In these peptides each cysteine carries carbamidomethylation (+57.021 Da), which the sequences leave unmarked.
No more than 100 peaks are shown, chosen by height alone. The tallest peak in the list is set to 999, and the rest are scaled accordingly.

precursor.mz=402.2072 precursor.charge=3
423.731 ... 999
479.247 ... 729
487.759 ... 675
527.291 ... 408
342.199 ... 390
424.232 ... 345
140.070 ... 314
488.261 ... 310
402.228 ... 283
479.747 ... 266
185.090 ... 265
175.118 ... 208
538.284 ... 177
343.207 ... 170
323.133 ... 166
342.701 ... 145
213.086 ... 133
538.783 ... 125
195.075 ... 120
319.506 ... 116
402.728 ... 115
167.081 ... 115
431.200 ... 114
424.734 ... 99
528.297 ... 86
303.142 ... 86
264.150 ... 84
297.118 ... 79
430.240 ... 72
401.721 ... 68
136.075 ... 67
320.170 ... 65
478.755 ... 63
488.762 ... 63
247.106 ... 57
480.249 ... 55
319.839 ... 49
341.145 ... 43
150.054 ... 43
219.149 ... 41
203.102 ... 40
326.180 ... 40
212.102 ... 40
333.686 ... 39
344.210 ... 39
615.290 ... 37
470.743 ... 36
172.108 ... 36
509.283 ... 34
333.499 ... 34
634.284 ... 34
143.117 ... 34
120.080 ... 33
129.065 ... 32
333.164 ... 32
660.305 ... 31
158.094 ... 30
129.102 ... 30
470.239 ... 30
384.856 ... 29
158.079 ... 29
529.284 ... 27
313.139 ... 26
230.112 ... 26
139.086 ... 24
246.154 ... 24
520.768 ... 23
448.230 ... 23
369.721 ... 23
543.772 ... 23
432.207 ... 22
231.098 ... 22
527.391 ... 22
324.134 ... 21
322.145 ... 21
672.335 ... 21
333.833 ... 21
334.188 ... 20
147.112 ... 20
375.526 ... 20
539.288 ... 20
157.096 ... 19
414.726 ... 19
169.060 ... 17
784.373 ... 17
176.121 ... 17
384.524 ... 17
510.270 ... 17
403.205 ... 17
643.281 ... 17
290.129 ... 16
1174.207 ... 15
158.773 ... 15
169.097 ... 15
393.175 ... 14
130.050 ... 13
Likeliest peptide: ETQYRPSPAR - confident, 99%
Mods: none; Mass error: +0.1 ppm; Matched intensity: 73%; Backbone bonds with an ion: 9 of 9; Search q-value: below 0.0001; Residues whose order the peaks leave open: none
Matched peaks:
mz,ion
175.12,y1
246.15,y2
343.21,y3
172.11,y3^2
430.24,y4
527.29,y5
264.15,y5^2
342.20,y6^2
423.73,y7^2
487.76,y8^2
538.28,y9^2
231.10,b2
158.09,y1-NH3
326.18,y3-NH3
509.28,y5-H2O
510.27,y5-NH3
333.69,y6-NH3^2
414.73,y7-H2O^2
478.76,y8-H2O^2
479.25,y8-NH3^2
213.09,b2-H2O
341.15,b3-H2O
660.31,b5-H2O
203.10,a2
157.10,internal PS-CO
167.08,internal PS-H2O
169.10,internal PA
185.09,internal PS
212.10,internal TQ-H2O
230.11,internal TQ
320.17,internal YR
393.18,internal TQY
448.23,internal QYR
136.08,Imm-Y
176.12,y1 M+1
334.19,y6-NH3^2 M+1
342.70,y6^2 M+1
344.21,y3 M+1
424.23,y7^2 M+1
424.73,y7^2 M+2
479.75,y8-NH3^2 M+1
480.25,y8-NH3^2 M+2
488.26,y8^2 M+1
488.76,y8^2 M+2
528.30,y5 M+1
538.78,y9^2 M+1
539.29,y9^2 M+2

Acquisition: Material from Caenorhabditis elegans was analysed. Conditions of this sample: material: embryos; treatment: heat stress (26 °C); extract: GFP-Trap immunoprecipitation. Cleavage enzyme: trypsin. The measurements used Orbitrap Exploris 480 as the mass spectrometer and HCD for fragmentation.